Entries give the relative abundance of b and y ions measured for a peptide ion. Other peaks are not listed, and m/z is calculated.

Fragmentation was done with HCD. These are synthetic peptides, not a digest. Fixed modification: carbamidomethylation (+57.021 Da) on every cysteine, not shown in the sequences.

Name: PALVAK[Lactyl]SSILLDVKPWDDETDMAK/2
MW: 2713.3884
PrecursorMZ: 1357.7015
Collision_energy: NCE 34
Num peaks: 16
169.10 44 b2
218.15 13 y2
282.18 85 b3
381.25 40 b4
452.29 37 b5
464.22 15 y4
652.40 32 b6
694.31 17 y6
739.43 21 b7
809.33 28 y7
939.55 17 b9
1207.49 100 y10
1335.59 37 y11
1434.66 26 y12
1549.68 20 y13
1775.85 18 y15

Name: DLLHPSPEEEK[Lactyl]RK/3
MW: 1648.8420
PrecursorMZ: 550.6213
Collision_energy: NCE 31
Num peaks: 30
147.11 16 y1
229.12 45 b2
252.17 5 y3++
303.21 2 y2
316.69 3 y4++
332.18 2 b6++
342.20 7 b3
380.70 1 b7++
381.21 10 y5++
445.73 1 y6++
479.26 19 b4
494.26 56 y7++
503.33 5 y3
537.77 10 y8++
576.31 3 b5
586.30 100 y9++
632.37 8 y4
654.83 37 y10++
663.35 7 b6
674.32 1 b11++
711.37 5 y11++
752.38 3 b12++
761.42 13 y5
767.91 2 y12++
890.46 5 y6
987.51 20 y7
1018.48 2 b9
1074.54 5 y8
1147.53 1 b10
1171.60 11 y9

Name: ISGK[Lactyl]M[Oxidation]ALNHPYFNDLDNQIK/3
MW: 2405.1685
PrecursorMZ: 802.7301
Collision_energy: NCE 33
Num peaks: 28
147.11 39 y1
201.12 52 b2
258.14 43 b3
260.20 29 y2
388.26 5 y3
458.26 6 b4
502.30 45 y4
520.76 4 b9++
617.33 24 y5
676.33 12 b6
683.84 23 y11++
730.41 32 y6
752.36 6 y12++
809.39 15 y13++
838.89 12 b14++
845.44 21 y7
865.93 12 y14++
901.45 28 y15++
959.48 32 y8
974.96 27 y16++
1040.52 8 b9
1103.53 18 y18++
1106.55 57 y9
1147.05 29 y19++
1269.61 18 y10
1366.66 100 y11
1503.72 14 y12
1617.77 8 y13

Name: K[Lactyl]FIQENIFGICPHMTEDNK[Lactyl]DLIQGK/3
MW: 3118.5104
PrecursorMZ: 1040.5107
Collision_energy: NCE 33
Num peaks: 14
147.11 35 y1
204.13 32 y2
332.19 49 y3
348.19 100 b2
445.28 20 y4
461.28 70 b3
558.36 23 y5
589.33 10 b4
945.50 20 b7
987.55 27 y8
1102.57 12 y9
1332.66 24 y11
1463.70 18 y12
1697.82 35 y14

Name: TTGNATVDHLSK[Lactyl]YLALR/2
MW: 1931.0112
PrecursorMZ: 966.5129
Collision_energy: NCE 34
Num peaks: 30
175.12 45 y1
203.10 22 b2
288.20 17 y2
359.24 22 y3
374.17 14 b4
445.20 16 b5
472.32 12 y4
586.84 19 y9++
635.39 20 y5
644.36 9 y10++
645.32 6 b7
744.41 16 y12++
760.35 5 b8
779.93 18 y13++
835.50 17 y6
836.95 6 y14++
865.47 33 y15++
897.41 9 b9
915.99 8 y16++
922.54 81 y7
1010.49 12 b10
1035.62 61 y8
1172.68 79 y9
1287.71 100 y10
1297.64 6 b12
1386.77 48 y11
1487.82 43 y12
1558.86 11 y13
1644.82 7 b15
1729.92 9 y15

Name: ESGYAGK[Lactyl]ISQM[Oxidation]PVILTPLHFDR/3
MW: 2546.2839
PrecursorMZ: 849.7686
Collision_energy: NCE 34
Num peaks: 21
175.12 56 y1
217.08 6 b2
274.10 14 b3
287.64 5 y4++
290.15 13 y2
392.71 9 y6++
437.21 10 y3
443.23 5 y7++
508.20 7 b5
574.27 18 y4
765.34 9 b7
784.41 81 y6
835.44 8 y14++
878.43 8 b8
885.46 52 y7
998.54 65 y8
1093.52 6 b10
1111.63 62 y9
1210.69 8 y10
1240.55 9 b11
1307.75 100 y11

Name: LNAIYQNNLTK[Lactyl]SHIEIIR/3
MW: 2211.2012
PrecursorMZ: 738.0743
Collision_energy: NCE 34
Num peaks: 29
175.12 25 y1
228.13 91 b2
288.20 11 y2
299.17 100 b3
390.74 1 y6++
401.29 13 y3
412.26 4 b4
434.26 2 y7++
530.33 21 y4
534.31 6 y8++
584.84 9 y9++
641.38 7 y10++
643.41 18 y5
698.40 7 y11++
703.38 2 b6
755.42 19 y12++
780.47 22 y6
819.45 9 y13++
867.50 48 y7
900.98 25 y14++
906.47 1 b15++
957.53 3 y15++
1067.62 36 y8
1168.67 59 y9
1281.75 17 y10
1395.80 12 y11
1509.84 18 y12
1637.90 2 y13
1800.96 2 y14

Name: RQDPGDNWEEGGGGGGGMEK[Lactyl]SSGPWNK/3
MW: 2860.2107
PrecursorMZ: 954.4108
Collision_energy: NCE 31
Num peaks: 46
147.11 19 y1
261.16 28 y2
285.17 14 b2
301.16 1 y5++
388.19 1 y7++
400.19 100 b3
447.24 4 y3
485.21 12 b8++
544.29 34 y4
549.73 5 b9++
552.77 6 y9++
601.31 30 y5
614.25 3 b10++
669.30 12 b6
688.34 20 y6
703.82 6 y13++
728.30 1 b14++
732.33 8 y14++
775.37 58 y7
783.34 30 b7
785.32 10 b16++
789.35 4 y16++
813.83 2 b17++
969.42 15 b8
975.49 24 y8
1043.93 2 b20++
1087.45 2 b21++
1098.46 28 b9
1104.53 12 y9
1227.50 22 b10
1235.57 6 y10
1284.52 8 b11
1292.59 9 y11
1341.55 11 b12
1349.62 3 y12
1358.06 1 b26++
1398.57 7 b13
1406.64 3 y13
1455.59 5 b14
1463.66 6 y14
1520.68 4 y15
1569.63 1 b16
1577.70 3 y16
1626.65 2 b17
1634.72 5 y17
1886.74 4 b19

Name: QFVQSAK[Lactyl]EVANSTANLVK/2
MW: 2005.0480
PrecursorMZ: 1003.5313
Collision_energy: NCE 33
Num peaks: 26
147.11 17 y1
246.18 17 y2
276.13 77 b2
359.27 13 y3
375.20 82 b3
473.31 29 y4
503.26 10 b4
544.35 26 y5
545.28 3 b9++
590.29 4 b5
645.39 17 y6
732.43 30 y7
846.47 46 y8
861.45 4 b7
917.51 100 y9
939.50 4 y17++
990.49 6 b8
1016.57 60 y10
1089.56 5 b9
1145.62 80 y11
1160.59 4 b10
1345.73 73 y12
1416.77 56 y13
1503.80 84 y14
1631.86 26 y15
1730.93 19 y16

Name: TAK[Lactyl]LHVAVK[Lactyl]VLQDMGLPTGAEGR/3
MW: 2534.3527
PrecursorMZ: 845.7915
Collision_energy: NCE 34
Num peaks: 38
173.09 1 b2
175.12 14 y1
181.10 1 y3++
232.14 11 y2
344.17 10 y7++
361.18 4 y3
373.21 4 b3
397.23 1 b7++
400.72 1 y8++
432.22 2 y4
446.77 1 b8++
486.29 2 b4
489.24 8 y5
546.82 34 b9++
590.29 7 y6
596.36 9 b10++
623.35 7 b5
652.90 2 b11++
687.34 100 y7
722.42 15 b6
774.44 3 b13++
793.46 15 b7
800.43 8 y8
857.45 44 y9
868.47 1 b15++
892.53 28 b8
988.49 21 y10
1092.64 33 b9
1103.52 27 y11
1191.71 27 b10
1231.57 16 y12
1304.79 8 b11
1344.66 8 y13
1432.85 1 b12
1443.73 1 y14
1547.88 2 b13
1735.94 1 b15
1849.03 1 b16

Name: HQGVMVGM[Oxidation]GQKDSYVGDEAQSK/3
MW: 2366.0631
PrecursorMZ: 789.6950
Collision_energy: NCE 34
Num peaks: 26
147.11 11 y1
181.61 5 y3++
234.14 59 y2
266.12 100 b2
323.15 11 b3
362.20 22 y3
422.21 33 b4
433.24 35 y4
553.26 34 b5
562.28 36 y5
642.79 7 b12++
652.32 43 b6
677.31 11 y6
709.35 10 b7
734.33 65 y7
833.40 43 y8
858.38 11 y16++
973.44 7 y18++
996.46 17 y9
1041.46 13 b10
1051.48 8 y20++
1067.47 8 b20++
1083.50 30 y10
1198.52 38 y11
1326.62 15 y12
1511.70 7 y14

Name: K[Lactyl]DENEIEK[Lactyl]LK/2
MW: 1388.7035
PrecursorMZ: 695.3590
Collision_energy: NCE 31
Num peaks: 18
147.11 72 y1
260.20 40 y2
316.15 100 b2
416.24 1 y6++
445.19 44 b3
460.31 47 y3
559.24 13 b4
565.76 1 b8++
589.36 57 y4
688.28 27 b5
702.44 58 y5
801.36 4 b6
831.48 38 y6
930.41 6 b7
945.53 43 y7
1074.57 61 y8
1130.52 4 b8
1189.59 56 y9

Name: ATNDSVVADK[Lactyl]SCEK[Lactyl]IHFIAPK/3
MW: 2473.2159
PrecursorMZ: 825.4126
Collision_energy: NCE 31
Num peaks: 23
147.11 20 y1
173.09 44 b2
244.17 100 y2
287.14 5 b3
315.20 85 y3
356.71 1 y6++
402.16 16 b4
413.25 1 y7++
428.29 12 y4
489.19 9 b5
575.36 16 y5
588.26 7 b6
712.41 33 y6
758.37 1 b8
825.50 9 y7
881.91 1 b15++
943.99 1 y15++
1023.98 1 b17++
1025.61 10 y8
1073.51 2 b10
1116.04 3 b19++
1154.66 7 y9
1202.10 1 y20++

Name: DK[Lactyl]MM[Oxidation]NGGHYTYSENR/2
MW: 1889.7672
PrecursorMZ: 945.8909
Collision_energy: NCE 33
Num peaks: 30
175.12 25 y1
289.16 59 y2
316.15 100 b2
418.20 12 y3
447.19 33 b3
505.24 54 y4
535.24 7 y8++
563.75 3 y9++
592.26 6 y10++
594.23 5 b4
612.24 3 b10++
649.28 18 y11++
668.30 54 y5
722.80 11 y12++
765.29 3 b6
769.35 98 y6
788.32 21 y13++
888.38 8 y14++
932.41 96 y7
959.37 17 b8
1069.47 49 y8
1122.43 6 b9
1126.49 41 y9
1183.51 71 y10
1223.48 4 b10
1297.56 70 y11
1386.55 4 b11
1444.59 5 y12
1575.63 5 y13
1716.66 3 b14